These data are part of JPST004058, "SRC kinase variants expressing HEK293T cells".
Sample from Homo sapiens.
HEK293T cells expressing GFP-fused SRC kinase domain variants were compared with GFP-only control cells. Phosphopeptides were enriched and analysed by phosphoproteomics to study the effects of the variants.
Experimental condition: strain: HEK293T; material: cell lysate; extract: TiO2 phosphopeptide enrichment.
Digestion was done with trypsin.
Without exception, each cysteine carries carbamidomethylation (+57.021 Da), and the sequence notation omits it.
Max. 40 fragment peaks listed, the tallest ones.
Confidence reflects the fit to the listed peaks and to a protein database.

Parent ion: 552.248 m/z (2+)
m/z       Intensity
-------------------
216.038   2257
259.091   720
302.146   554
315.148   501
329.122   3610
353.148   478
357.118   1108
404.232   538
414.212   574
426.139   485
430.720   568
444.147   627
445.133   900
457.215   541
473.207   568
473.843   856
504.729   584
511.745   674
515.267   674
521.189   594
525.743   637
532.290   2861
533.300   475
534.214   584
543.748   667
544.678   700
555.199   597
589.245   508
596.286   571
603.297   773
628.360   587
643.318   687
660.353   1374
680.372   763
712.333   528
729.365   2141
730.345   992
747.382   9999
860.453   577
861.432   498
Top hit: Y[Phospho]LSQQWAK
Est. probability: 99%
Modified residues: phosphorylation on Y1
Elemental formula: C48H71N12O16P
Calculated mass: 1102.4849 Da
Intensity explained: 60%
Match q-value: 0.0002
Taxon: Homo sapiens
Order not fixed by the main ion series: W6-K8
Peak annotations: 315.15: QW internal; 329.12: a2; 357.12: b2; 404.23: y3; 426.14: b3-H2O; 444.15: b3; 515.27: y4-NH3; 532.29: y4; 643.32: y5-NH3; 660.35: y5; 729.37: y6-H2O; 730.35: y6-NH3; 747.38: y6; 860.45: y7